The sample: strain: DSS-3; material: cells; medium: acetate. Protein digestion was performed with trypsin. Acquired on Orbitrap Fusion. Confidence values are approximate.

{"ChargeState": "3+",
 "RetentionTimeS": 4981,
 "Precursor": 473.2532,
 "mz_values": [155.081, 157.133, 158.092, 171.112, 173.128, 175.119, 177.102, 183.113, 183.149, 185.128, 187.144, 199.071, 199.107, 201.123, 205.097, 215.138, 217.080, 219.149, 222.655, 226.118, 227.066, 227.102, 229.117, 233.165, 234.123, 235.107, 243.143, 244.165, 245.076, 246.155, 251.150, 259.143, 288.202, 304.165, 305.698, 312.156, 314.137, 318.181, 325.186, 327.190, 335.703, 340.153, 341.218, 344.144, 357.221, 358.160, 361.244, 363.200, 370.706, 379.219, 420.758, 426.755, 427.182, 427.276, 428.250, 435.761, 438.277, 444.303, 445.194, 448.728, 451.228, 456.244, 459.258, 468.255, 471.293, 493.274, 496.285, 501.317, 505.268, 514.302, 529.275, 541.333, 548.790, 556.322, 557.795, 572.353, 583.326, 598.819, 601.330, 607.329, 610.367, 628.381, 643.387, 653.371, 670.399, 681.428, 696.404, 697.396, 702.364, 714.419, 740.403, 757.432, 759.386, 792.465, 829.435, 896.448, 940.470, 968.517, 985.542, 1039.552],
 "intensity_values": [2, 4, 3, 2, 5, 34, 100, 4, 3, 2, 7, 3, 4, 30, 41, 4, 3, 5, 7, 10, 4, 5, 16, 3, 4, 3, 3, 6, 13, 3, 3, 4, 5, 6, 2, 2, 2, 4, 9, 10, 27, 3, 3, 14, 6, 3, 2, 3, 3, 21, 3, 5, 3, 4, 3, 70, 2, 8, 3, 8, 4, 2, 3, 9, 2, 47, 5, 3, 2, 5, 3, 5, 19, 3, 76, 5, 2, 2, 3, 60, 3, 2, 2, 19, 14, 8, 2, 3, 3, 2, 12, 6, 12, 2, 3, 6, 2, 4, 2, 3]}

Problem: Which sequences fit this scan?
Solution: {"GFVEDLSPEIRR": "99%"}

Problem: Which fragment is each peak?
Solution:
175.12 → y1
444.30 → y3
222.66 → y3²⁺
670.40 → y5
335.70 → y5²⁺
757.43 → y6
379.22 → y6²⁺
435.76 → y7²⁺
985.54 → y8
493.27 → y8²⁺
557.80 → y9²⁺
607.33 → y10²⁺
205.10 → b2
304.17 → b3
158.09 → y1-NH3
427.28 → y3-NH3
556.32 → y4-NH3
653.37 → y5-NH3
327.19 → y5-NH3²⁺
740.40 → y6-NH3
370.71 → y6-NH3²⁺
426.76 → y7-H2O²⁺
968.52 → y8-NH3
548.79 → y9-H2O²⁺
598.82 → y10-NH3²⁺
177.10 → a2
173.13 → int LS-CO
183.11 → int LS-H2O
199.11 → int PE-CO
201.12 → int LS
217.08 → int ED-CO
227.07 → int ED-H2O
227.10 → int PE
229.12 → int VE
245.08 → int ED
314.14 → int SPE
344.14 → int VED
358.16 → int EDL
445.19 → int EDLS
496.29 → int PEIR
Likely co-fragmented peptide: LKGEIPTPINLPK, charge 3, m/z 473.96; its peaks: y2 244.17, b4 428.25, y4 471.29, b5 541.33, y6 681.43